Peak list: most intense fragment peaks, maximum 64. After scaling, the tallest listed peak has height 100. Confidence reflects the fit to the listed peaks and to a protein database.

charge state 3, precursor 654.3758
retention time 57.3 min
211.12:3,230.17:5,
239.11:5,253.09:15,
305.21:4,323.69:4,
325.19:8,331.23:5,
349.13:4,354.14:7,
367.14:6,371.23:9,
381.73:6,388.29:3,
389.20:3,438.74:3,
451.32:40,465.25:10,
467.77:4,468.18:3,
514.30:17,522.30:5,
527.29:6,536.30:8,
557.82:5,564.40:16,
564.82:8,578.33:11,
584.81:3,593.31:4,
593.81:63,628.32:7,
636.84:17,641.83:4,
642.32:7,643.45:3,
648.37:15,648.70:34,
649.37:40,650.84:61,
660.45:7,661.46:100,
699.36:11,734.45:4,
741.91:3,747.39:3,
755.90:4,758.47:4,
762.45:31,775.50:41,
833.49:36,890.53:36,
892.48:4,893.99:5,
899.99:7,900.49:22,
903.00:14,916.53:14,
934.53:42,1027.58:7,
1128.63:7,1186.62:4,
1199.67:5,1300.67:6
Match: [TMTpro]-C[Carbamidomethyl]LALATHDNPLK[TMTpro], 99%
Molecular formula: C74[13C]14H147N19[15N]4O24S
Theoretical neutral mass: 1960.1061 Da
Matched intensity: 84%
Backbone bonds with an ion: 11 of 11
From protein: Sarcoplasmic/endoplasmic reticulum calcium ATPase 2 (Atp2a2, O55143)
Protein positions: 560-571
Taxon: Mus musculus
Order not fixed by the main ion series: none
Annotation: y1 at 451.32; y2 at 564.40; y3 at 661.46; y3^2 at 331.23; y4 at 775.50; y5 at 890.53; y6 at 1027.58; y6^2 at 514.30; y7 at 1128.63; y7^2 at 564.82; y8 at 1199.67; b1 at 465.25; b2 at 578.33; b3 at 649.37; b4 at 762.45; b5 at 833.49; b6 at 934.53; b7^2 at 536.30; b8 at 1186.62; b8^2 at 593.81; b9 at 1300.67; b9^2 at 650.84; b10^2 at 699.36; b11^2 at 755.90; y3-H2O at 643.45; y4-NH3 at 758.47; b6-H2O at 916.53; b7-H2O^2 at 527.29; b8-H2O^2 at 584.81; b9-H2O^2 at 641.83; b9-NH3^2 at 642.32; b11-NH3^2 at 747.39; a4 at 734.45; precursor-H2O^3 at 648.37; precursor-NH3^3 at 648.70; internal TH-CO at 211.12; internal TH at 239.11; internal HD at 253.09; internal NPL at 325.19; internal THD at 354.14; internal HDN at 367.14; internal THDN at 468.18; tag ion at 305.21

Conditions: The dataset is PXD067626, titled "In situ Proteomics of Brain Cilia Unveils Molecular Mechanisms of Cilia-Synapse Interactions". The material is from Mus musculus. Experimental condition: extract: streptavidin-enriched biotinylated proteins; fraction: fraction 8. Protease for the digest: trypsin. Fragmentation technique: HCD.